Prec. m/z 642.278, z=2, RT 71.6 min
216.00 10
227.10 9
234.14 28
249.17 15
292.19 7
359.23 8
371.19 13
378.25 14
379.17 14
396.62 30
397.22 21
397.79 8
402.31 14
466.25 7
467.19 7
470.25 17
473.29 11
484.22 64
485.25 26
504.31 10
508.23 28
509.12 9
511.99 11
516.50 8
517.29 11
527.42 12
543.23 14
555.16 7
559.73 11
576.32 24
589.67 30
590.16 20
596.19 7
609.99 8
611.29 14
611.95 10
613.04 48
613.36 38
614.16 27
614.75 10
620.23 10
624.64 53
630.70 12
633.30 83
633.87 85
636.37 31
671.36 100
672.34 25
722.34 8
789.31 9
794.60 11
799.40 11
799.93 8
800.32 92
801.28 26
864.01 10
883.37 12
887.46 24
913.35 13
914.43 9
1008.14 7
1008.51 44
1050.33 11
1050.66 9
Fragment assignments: {"y2 +QS": 234.14, "y3 +Y": 397.22, "y4 +S": 484.22, "y5 +E": 613.36, "y6 +W": 799.40, "y8 +GG": 913.35, "b3 +LEQ": 371.19, "b6 +GGW": 671.36, "b7 +E": 800.32, "b8 +S": 887.46, "b9 +Y": 1050.33, "y4-18": 466.25, "y5-17": 596.19, "prec-18^2": 633.30, "b6 isotope": 672.34, "b7 isotope": 801.28, "y8 isotope": 914.43}
Ranking:
#1 LEQGGWESYQS, very high
PTMs: none | Calculated mass: 1282.5466 Da | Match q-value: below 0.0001 | Species: Prymnesium parvum | Neutral mass: 1282.541 Da | Order not shown by the fragments: L1-Q3, Q10-S11

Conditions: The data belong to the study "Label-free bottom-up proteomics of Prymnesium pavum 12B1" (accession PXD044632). The sample comes from Prymnesium parvum. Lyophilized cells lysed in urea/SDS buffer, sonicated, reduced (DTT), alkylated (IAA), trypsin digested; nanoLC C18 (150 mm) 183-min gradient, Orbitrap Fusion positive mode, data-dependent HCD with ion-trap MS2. Experimental condition: strain: 12B1; material: lyophilized cell pellet; extract: tryptic peptides (urea/SDS lysate). Enzyme: trypsin. How were the spectra acquired? On Orbitrap Fusion, using CID. Low-resolution MS/MS; allow 0.5 m/z on fragment masses.